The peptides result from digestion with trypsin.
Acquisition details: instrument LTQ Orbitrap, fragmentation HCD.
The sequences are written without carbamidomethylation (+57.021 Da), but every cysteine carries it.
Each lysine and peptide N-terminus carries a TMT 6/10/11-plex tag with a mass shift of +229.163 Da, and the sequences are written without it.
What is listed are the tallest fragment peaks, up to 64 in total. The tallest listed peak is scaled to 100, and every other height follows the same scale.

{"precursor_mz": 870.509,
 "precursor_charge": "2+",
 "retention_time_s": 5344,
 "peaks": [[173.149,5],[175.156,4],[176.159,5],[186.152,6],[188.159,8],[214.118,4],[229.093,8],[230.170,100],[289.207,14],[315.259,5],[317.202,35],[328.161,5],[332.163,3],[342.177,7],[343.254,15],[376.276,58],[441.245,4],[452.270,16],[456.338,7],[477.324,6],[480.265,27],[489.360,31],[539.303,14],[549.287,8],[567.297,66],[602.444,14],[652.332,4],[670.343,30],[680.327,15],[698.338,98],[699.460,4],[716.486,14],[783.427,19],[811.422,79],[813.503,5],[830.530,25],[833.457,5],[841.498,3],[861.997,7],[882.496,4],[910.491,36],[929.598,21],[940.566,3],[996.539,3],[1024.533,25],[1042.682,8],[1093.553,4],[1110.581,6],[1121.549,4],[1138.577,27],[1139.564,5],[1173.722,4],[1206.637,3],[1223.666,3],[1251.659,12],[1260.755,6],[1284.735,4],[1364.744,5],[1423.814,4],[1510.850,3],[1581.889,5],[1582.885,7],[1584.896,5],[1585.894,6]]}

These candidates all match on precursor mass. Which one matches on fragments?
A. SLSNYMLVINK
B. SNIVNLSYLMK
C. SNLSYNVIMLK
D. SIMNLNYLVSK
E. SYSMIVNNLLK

SYSMIVNNLLK, listed as E. Matched b and y fragment ions: 4 for A, 4 for B, 6 for C, 4 for D and 20 for E.

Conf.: 0.99
Peaks accounted for: 376.276 = y1 | 489.360 = y2 | 602.444 = y3 | 716.486 = y4 | 830.530 = y5 | 929.598 = y6 | 1042.682 = y7 | 1173.722 = y8 | 1260.755 = y9 | 1423.814 = y10 | 317.202 = b1 | 480.265 = b2 | 567.297 = b3 | 698.338 = b4 | 811.422 = b5 | 910.491 = b6 | 1024.533 = b7 | 1138.577 = b8 | 1251.659 = b9 | 1364.744 = b10 | 699.460 = y4-NH3 | 813.503 = y5-NH3 | 549.287 = b3-H2O | 680.327 = b4-H2O | 1121.549 = b8-NH3 | 289.207 = a1 | 452.270 = a2 | 539.303 = a3 | 670.343 = a4 | 783.427 = a5 | 882.496 = a6 | 996.539 = a7 | 1110.581 = a8 | 1223.666 = a9 | 861.997 = prec-NH3 2+ | 214.118 = internal VN | 229.093 = internal NN | 328.161 = internal VNN | 332.163 = internal SMI | 342.177 = internal NNL | 441.245 = internal IVNN | 230.170 = tag ion